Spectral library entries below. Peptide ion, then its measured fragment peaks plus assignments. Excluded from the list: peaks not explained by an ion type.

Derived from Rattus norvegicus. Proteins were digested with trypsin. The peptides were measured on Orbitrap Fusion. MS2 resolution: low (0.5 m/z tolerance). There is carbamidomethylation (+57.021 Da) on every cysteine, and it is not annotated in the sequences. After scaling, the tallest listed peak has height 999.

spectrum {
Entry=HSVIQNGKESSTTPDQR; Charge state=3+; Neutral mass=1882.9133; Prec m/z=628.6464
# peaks
x:175.09; h:174; ann:y1
x:197.15; h:158; ann:a2
x:207.02; h:60; ann:b2-H2O
x:225.08; h:395; ann:b2
x:286.15; h:89; ann:y2-NH3
x:303.15; h:999; ann:y2
x:324.14; h:212; ann:b3
x:437.15; h:176; ann:b4 or y8-H2O++
x:497.14; h:88; ann:b9++ or y4-H2O
x:515.25; h:275; ann:y4
x:565.25; h:125; ann:b5
x:717.26; h:131; ann:y6
x:736.38; h:127; ann:b7
x:804.45; h:190; ann:y7
x:891.41; h:314; ann:y8
x:1020.46; h:436; ann:y9
x:1021.60; h:147; ann:y9 isotope
x:1148.57; h:72; ann:y10
}
Reliability: 0.99

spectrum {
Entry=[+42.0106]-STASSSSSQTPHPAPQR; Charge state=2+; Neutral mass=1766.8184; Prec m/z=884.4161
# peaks
x:174.98; h:303; ann:y1
x:213.12; h:465; ann:b2-H2O
x:231.18; h:70; ann:b2
x:284.15; h:325; ann:b3-H2O
x:286.12; h:109; ann:y2-NH3
x:302.11; h:550; ann:b3
x:371.15; h:178; ann:b4-H2O
x:383.13; h:169; ann:y3-NH3
x:389.10; h:244; ann:b4
x:390.14; h:66; ann:b4 isotope
x:400.13; h:364; ann:y3
x:458.25; h:271; ann:b5-H2O
x:471.26; h:141; ann:y4
x:568.31; h:999; ann:y5
x:569.39; h:324; ann:y5 isotope
x:632.39; h:76; ann:b7-H2O
x:646.77; h:104; ann:y12++
x:650.34; h:122; ann:b7
x:688.25; h:119; ann:y6-NH3
x:705.40; h:225; ann:y6
x:785.33; h:77; ann:y7-NH3
x:802.47; h:831; ann:y7
x:803.50; h:329; ann:y7 isotope
x:820.39; h:143; ann:y16++
x:903.46; h:172; ann:y8
x:904.56; h:78; ann:y8 isotope
x:1031.45; h:184; ann:y9
x:1118.69; h:224; ann:y10
x:1188.60; h:70; ann:y11-NH3
x:1200.54; h:172; ann:b12
x:1205.68; h:347; ann:y11
x:1292.66; h:160; ann:y12
x:1293.75; h:137; ann:y12 isotope
x:1379.65; h:191; ann:y13
x:1380.68; h:77; ann:y13 isotope
}
Reliability: 0.99